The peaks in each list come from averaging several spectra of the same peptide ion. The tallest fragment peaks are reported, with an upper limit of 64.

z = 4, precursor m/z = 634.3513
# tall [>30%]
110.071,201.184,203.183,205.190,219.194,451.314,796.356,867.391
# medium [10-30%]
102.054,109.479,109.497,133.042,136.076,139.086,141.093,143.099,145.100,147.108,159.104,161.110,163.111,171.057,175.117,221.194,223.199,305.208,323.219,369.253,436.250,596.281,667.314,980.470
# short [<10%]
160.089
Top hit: [iTRAQ8plex]-MC[Carbamidomethyl]AEAIVEGSQNGK[iTRAQ8plex]K[iTRAQ8plex], 0.99
Modifications: an iTRAQ 8-plex tag on the N-terminus, carbamidomethylation on C2, an iTRAQ 8-plex tag on K14 and an iTRAQ 8-plex tag on K15
Molecular formula: C86[13C]21H184N29[15N]3O33S2
Calculated mass: 2533.3761 Da
Intensity explained: 28%
Source protein: Geranylgeranyl diphosphate reductase, chloroplastic (CHLP, Q9CA67)
Residues: 355-369
Taxon: Arabidopsis thaliana
Residues the ladder does not order: V7-K14
Assigned peaks: 102.054 immonium E, 133.042 immonium C(cam), 305.208 whole tag, 436.250 b1, 451.314 y1, 596.281 b2, 667.314 b3, 796.356 b4, 867.391 b5, 980.470 b6

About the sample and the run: The sample derives from Arabidopsis thaliana. The peptide ions were fragmented by HCD.